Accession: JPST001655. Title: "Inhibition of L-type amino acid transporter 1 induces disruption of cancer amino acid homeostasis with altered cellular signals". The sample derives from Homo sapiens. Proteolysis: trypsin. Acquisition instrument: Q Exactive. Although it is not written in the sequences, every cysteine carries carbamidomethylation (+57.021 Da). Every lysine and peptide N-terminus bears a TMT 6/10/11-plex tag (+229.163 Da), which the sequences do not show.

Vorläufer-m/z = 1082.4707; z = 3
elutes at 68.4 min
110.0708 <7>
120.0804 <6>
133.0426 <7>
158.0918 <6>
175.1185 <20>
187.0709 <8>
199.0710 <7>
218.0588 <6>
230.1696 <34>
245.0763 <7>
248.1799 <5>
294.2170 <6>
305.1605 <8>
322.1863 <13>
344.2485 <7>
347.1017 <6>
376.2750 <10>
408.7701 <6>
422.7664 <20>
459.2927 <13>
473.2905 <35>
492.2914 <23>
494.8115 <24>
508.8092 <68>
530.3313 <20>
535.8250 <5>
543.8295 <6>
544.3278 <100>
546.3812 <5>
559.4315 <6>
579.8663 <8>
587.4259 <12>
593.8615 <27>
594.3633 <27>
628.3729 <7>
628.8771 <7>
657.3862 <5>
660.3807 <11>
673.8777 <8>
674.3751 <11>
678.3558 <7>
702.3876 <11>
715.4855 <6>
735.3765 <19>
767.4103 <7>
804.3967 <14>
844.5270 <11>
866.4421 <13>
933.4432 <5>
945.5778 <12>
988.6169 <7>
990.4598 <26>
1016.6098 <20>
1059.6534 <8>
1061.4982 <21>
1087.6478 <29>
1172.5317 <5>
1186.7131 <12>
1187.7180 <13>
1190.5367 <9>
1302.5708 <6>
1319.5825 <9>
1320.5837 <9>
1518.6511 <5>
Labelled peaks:
120.08,imm(F)
133.04,imm(C(cam))
158.09,y1-NH3
175.12,y1
187.07,internal GE
218.06,internal CG
230.17,whole tag
245.08,internal DE
294.22,b1++
305.16,y2-NH3
322.19,y2
347.10,internal CGE
422.77,b3++
473.29,b4++
492.29,y4
508.81,b5++
544.33,b6++
559.43,a1
587.43,b1
593.86,b7++
594.36,b7++ M+1
673.88,b8++
674.38,b8++ M+1
678.36,y6
702.39,b9++
715.49,b2
735.38,y7
804.40,y8-H3PO4
844.53,b3
933.44,y9-H3PO4
945.58,b4
988.62,a5
990.46,y10-H3PO4
1016.61,b5
1059.65,a6
1061.50,y11-H3PO4
1087.65,b6
1172.53,b17++
1186.71,b7
1187.72,b7 M+1
1190.54,y12-H3PO4
1319.58,y13-H3PO4
1320.58,y13-H3PO4 M+1
Best match: KQETAAVCGET[Phospho]DEEAGES[Phospho]GGEGIFR
Conf.: 0.99
Other possibilities: none found
PTMs: phosphorylation on T11 and phosphorylation on S18; Precursor mass error: -4.2 ppm; Share of listed intensity explained: 80%; Bond coverage: 15 of 24; From protein: Proline-rich protein 12 (PRR12, Q9ULL5); Position in protein: 1551-1575; Neutral mass: 3244.390 Da; Order taken from the database: E10-E17, G20-E21, G22-I23